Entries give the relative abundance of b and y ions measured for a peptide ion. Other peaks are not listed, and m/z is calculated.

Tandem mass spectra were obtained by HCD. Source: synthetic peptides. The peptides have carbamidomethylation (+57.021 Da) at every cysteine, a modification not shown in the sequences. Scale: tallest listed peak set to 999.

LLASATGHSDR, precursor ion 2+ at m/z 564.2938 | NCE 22
175.119; 45 = y1 / 227.175; 602 = b2 / 298.213; 91 = b3 / 377.178; 68 = y3 / 415.691; 48 = y8++ /
451.210; 999 = y9++ / 507.752; 403 = y10++ / 514.237; 60 = y4 / 571.258; 161 = y5 / 672.306; 155 = y6 /
743.343; 67 = y7 / 830.375; 187 = y8 / 953.469; 39 = b10

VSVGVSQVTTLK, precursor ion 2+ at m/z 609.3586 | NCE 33
147.113; 390 = y1 / 187.108; 550 = b2 / 260.197; 184 = y2 / 343.198; 276 = b4 / 361.245; 103 = y3 /
462.292; 243 = y4 / 516.308; 64 = y10++ / 561.361; 128 = y5 / 657.357; 50 = b7 / 689.419; 110 = y6 /
776.451; 861 = y7 / 875.520; 192 = y8 / 932.541; 999 = y9 / 1031.609; 242 = y10 / 1118.642; 135 = y11

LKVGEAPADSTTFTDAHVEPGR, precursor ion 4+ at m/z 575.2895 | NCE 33
175.119; 125 = y1 / 242.186; 299 = b2 / 329.193; 766 = y3 / 341.255; 75 = b3 / 347.685; 222 = y6++ /
348.208; 124 = b7++ / 383.204; 442 = y7++ / 440.717; 145 = y8++ / 458.236; 515 = y4 / 484.756; 61 = b10++ /
491.241; 603 = y9++ / 527.319; 89 = b5 / 557.304; 601 = y5 / 564.775; 917 = y10++ / 567.601; 218 = y16+++ /
598.356; 575 = b6 / 615.299; 999 = y11++ / 657.322; 64 = b19+++ / 665.823; 382 = y12++ / 694.363; 315 = y6 /
709.339; 234 = y13++ / 765.400; 211 = y7 / 766.852; 239 = y14++ / 802.371; 109 = y15++ / 880.427; 153 = y8 /
881.473; 235 = b9 / 981.475; 216 = y9 / 1128.543; 92 = y10

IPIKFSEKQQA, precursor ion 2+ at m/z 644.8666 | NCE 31
211.144; 668 = b2 / 218.114; 166 = y2 / 452.323; 190 = b4 / 483.256; 388 = y8++ / 588.325; 999 = y10++ /
600.343; 229 = b10++ / 837.410; 417 = y7 / 943.561; 216 = b8 / 965.505; 515 = y8 / 1078.589; 219 = y9

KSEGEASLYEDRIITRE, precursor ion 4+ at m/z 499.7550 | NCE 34
148.060; 100 = y1 / 173.092; 8 = b3++ / 216.134; 14 = b2 / 266.124; 10 = b5++ / 304.162; 3 = y2 /
345.177; 16 = b3 / 394.243; 103 = y6++ / 398.875; 22 = y9+++ / 402.198; 32 = b4 / 405.209; 28 = y3 /
436.570; 9 = y10+++ / 451.756; 178 = y7++ / 489.260; 4 = y12+++ / 516.278; 305 = y8++ / 518.293; 23 = y4 /
531.241; 118 = b5 / 597.809; 999 = y9++ / 602.278; 96 = b6 / 631.377; 16 = y5 / 654.351; 237 = y10++ /
689.310; 108 = b7 / 697.867; 181 = y11++ / 733.386; 43 = y12++ / 802.394; 26 = b8

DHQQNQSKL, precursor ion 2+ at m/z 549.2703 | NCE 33
132.102; 163 = y1 / 253.093; 999 = b2 / 260.197; 188 = y2 / 312.130; 72 = b5++ / 347.229; 92 = y3 /
381.152; 300 = b3 / 509.210; 165 = b4 / 589.330; 95 = y5 / 717.389; 130 = y6 / 751.312; 155 = b6 /
838.344; 209 = b7 / 845.448; 219 = y7

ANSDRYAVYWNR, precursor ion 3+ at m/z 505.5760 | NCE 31
175.119; 126 = y1 / 186.087; 163 = b2 / 238.124; 16 = y3++ / 273.119; 10 = b3 / 289.162; 180 = y2 /
319.656; 151 = y4++ / 354.159; 19 = b6++ / 369.190; 7 = y5++ / 389.678; 27 = b7++ / 439.212; 5 = b8++ /
475.241; 670 = y3 / 544.247; 42 = b5 / 564.291; 149 = y8++ / 621.804; 107 = y9++ / 638.305; 883 = y4 /
665.320; 999 = y10++ / 670.805; 18 = b11++ / 707.311; 85 = b6 / 722.342; 357 = y11++ / 737.373; 192 = y5 /
778.348; 270 = b7 / 808.410; 41 = y6 / 877.416; 164 = b8 / 971.473; 24 = y7 / 1040.480; 14 = b9

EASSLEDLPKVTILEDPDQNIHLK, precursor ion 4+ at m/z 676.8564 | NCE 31
147.113; 101 = y1 / 201.087; 125 = b2 / 260.197; 117 = y2 / 288.119; 17 = b3 / 375.151; 8 = b4 /
376.724; 34 = y6++ / 397.256; 167 = y3 / 482.764; 999 = y8++ / 510.340; 44 = y4 / 540.278; 228 = y9++ /
585.306; 11 = b11++ / 604.799; 57 = y10++ / 620.679; 59 = y16+++ / 624.383; 85 = y5 / 635.830; 9 = b12++ /
658.374; 28 = y17+++ / 661.341; 103 = y11++ / 696.716; 36 = y18+++ / 717.883; 34 = y12++ / 739.730; 113 = y19+++ /
752.441; 101 = y6 / 768.407; 34 = y13++ / 806.436; 40 = y21+++ / 835.446; 28 = y22+++ / 867.468; 110 = y7 /
930.515; 106 = y16++ / 964.521; 413 = y8 / 987.057; 14 = y17++ / 1044.570; 41 = y18++ / 1079.548; 155 = y9 /
1109.092; 35 = y19++ / 1165.634; 14 = y20++ / 1208.591; 111 = y10 / 1252.666; 13 = y22++ / 1321.675; 32 = y11

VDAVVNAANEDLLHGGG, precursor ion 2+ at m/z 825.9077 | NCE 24
190.082; 6 = y3 / 215.103; 144 = b2 / 286.140; 909 = b3 / 327.141; 210 = y4 / 385.208; 999 = b4 /
440.225; 87 = y5 / 484.277; 293 = b5 / 491.733; 3 = y10++ / 553.309; 95 = y6 / 584.273; 25 = y12++ /
598.320; 93 = b6 / 633.807; 90 = y13++ / 668.336; 110 = y7 / 669.357; 183 = b7 / 683.341; 40 = y14++ /
718.860; 54 = y15++ / 731.370; 21 = b14++ / 740.394; 53 = b8 / 759.881; 10 = b15++ / 776.374; 10 = y16++ /
788.392; 15 = b16++ / 797.379; 91 = y8 / 854.437; 13 = b9 / 911.422; 291 = y9 / 982.459; 494 = y10 /
983.479; 139 = b10 / 1053.496; 301 = y11 / 1098.506; 12 = b11 / 1167.539; 803 = y12 / 1211.590; 11 = b12 /
1266.607; 559 = y13 / 1324.674; 9 = b13 / 1365.676; 41 = y14 / 1436.713; 16 = y15 / 1551.740; 5 = y16